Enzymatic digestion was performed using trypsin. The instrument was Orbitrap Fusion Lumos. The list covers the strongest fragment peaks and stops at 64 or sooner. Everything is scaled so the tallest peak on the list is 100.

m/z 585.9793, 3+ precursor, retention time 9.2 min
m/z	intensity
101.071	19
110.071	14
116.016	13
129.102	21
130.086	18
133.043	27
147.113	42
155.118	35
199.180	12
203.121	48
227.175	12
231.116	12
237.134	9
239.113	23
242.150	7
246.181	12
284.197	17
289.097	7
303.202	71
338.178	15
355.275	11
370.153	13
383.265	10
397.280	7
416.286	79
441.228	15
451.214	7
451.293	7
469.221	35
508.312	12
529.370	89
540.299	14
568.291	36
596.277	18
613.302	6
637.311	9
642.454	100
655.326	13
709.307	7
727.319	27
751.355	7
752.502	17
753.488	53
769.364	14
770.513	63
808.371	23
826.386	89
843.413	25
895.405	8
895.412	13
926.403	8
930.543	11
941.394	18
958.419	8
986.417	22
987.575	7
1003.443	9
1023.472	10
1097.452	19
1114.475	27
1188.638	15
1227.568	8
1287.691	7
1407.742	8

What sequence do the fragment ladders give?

A neutral mass of 1754.916 Da follows from the precursor at m/z 585.9793 with charge 3+.

y series from the C-terminal end, starting value H2O + H+ (19.018):
y1 147.113: +128.095 = K
y2 246.181: +99.068 = V
y3 303.202: +57.021 = G
y4 416.286: +113.084 = L/I
y5 529.370: +113.084 = L/I
y6 642.454: +113.084 = L/I
y7 770.513: +128.059 = Q
y8 930.543: +160.030 = C(+57.02)
y? 1188.638: +258.095 = a gap consistent with E + E
The gap from the last y ion to the whole peptide (MH+) is 567.29, which corresponds to an unresolved gap

b ions, from the N-terminus, starting at a proton (1.007):
b2 231.116: +230.109 = a gap that could be E + T, or M + V
b4 469.221: +238.105 = a gap that could be H + T
b5 568.291: +99.070 = V
b6 655.326: +87.035 = S
b7 769.364: +114.038 = N
b8 826.386: +57.022 = G
b9 986.417: +160.031 = C(+57.02)
b10 1114.475: +128.058 = Q
b11 1227.568: +113.093 = L/I

Combined: [gap 230.109][gap 238.105]VSNGC[Carbamidomethyl]QLLLGVK. These steps give only the mass of each gap. Each L may be isoleucine.

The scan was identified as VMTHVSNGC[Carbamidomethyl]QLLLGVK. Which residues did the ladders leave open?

VM weighs 230.109, for the gap of 230.109.
TH weighs 238.107, for the gap of 238.105.
Its calculated mass is 1754.917 Da, and the precursor gives 1754.916.

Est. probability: 99%
What each peak is:
- imm Q, 101.071
- imm H, 110.071
- y1-18, 129.102
- y1-17, 130.086
- imm C(cam), 133.043
- y1, 147.113
- internal-LL-28, 199.180
- a2, 203.121
- internal-LL, 227.175
- b2, 231.116
- internal-HV, 237.134
- internal-TH, 239.113
- internal-QL, 242.150
- y2, 246.181
- internal-LLG, 284.197
- internal-C[Carbamidomethyl]Q, 289.097
- y3, 303.202
- internal-MTH, 370.153
- internal-LLGV, 383.265
- internal-LLLG, 397.280
- y4, 416.286
- a4, 441.228
- b4-18, 451.214
- b4, 469.221
- y5, 529.370
- a5, 540.299
- b5, 568.291
- b6-18, 637.311
- y6, 642.454
- b6, 655.326
- b7-18, 751.355
- y7-17, 753.488
- b7, 769.364
- y7, 770.513
- b8-18, 808.371
- b8, 826.386
- y8, 930.543
- a9, 958.419
- b9, 986.417
- b10-17, 1097.452
- b10, 1114.475
- y11, 1188.638
- b11, 1227.568
- y13-17, 1407.742